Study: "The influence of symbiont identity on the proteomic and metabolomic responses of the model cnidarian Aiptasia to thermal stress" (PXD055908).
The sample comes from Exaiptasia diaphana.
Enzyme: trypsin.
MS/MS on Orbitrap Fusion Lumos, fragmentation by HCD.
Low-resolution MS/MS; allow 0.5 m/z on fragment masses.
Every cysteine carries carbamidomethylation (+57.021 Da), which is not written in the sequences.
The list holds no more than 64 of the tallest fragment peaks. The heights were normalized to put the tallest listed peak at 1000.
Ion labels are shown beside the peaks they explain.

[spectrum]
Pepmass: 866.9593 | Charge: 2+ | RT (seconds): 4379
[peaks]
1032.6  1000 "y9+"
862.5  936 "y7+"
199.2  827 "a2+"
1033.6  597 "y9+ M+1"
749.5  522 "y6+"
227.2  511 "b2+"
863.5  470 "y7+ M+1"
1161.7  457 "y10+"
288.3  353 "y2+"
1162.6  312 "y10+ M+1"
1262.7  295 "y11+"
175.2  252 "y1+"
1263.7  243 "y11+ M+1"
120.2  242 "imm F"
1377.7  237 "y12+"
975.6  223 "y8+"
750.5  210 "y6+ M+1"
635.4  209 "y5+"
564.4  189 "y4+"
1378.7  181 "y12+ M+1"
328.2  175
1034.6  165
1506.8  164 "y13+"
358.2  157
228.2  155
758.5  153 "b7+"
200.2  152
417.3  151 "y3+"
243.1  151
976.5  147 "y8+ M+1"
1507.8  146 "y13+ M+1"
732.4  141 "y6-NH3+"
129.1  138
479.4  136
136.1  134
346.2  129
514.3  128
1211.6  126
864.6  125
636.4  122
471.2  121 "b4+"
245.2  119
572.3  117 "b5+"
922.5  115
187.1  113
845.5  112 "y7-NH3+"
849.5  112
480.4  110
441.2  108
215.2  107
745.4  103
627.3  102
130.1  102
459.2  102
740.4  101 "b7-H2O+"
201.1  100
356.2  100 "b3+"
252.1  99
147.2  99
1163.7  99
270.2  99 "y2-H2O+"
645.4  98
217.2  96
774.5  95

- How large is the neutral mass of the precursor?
  That works out to 1731.904 Da: (m/z − 1.00728) × 2.

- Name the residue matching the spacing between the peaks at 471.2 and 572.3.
  Subtraction gives 101.1, which matches the residue mass of threonine (T) (101.0).

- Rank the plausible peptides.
  LLEDTEGILNAFEIR (99%)